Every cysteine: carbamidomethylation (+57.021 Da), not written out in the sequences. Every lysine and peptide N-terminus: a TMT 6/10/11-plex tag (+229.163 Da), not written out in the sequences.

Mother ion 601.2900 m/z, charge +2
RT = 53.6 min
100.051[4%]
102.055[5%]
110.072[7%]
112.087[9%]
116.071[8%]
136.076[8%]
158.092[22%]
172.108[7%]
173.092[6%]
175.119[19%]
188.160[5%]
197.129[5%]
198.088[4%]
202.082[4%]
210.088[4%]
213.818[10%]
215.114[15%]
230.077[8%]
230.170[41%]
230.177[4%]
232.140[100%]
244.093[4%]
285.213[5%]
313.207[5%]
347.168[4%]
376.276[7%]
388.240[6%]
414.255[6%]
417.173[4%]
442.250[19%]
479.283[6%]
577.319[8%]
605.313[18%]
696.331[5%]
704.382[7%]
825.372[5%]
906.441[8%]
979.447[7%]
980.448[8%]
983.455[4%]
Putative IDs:
1. M(+15.99)EYVSDGR (99%)
Mods: oxidation on M1 | Theoretical neutral mass: 1200.5648 Da | Mass error: +0.6 ppm | Protein: DNA topoisomerase 2 (Top2, P15348)
Identified fragments:
  175.119 y1
  232.140 y2
  347.168 y3
  696.331 y6
  825.372 y7
  158.092 y1-NH3
  215.114 y2-NH3
  417.173 y4-NH3
  442.250 b2-CH4SO
  605.313 b3-CH4SO
  704.382 b4-CH4SO
  906.441 b6-CH4SO
  102.055 immonium E
  112.087 immonium R-NH3
  136.076 immonium Y
  230.170 tag ion

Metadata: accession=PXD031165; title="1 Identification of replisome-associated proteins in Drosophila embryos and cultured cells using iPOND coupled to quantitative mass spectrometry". organism=Drosophila melanogaster. The proteins were cleaved with trypsin. How were the ions fragmented? By HCD.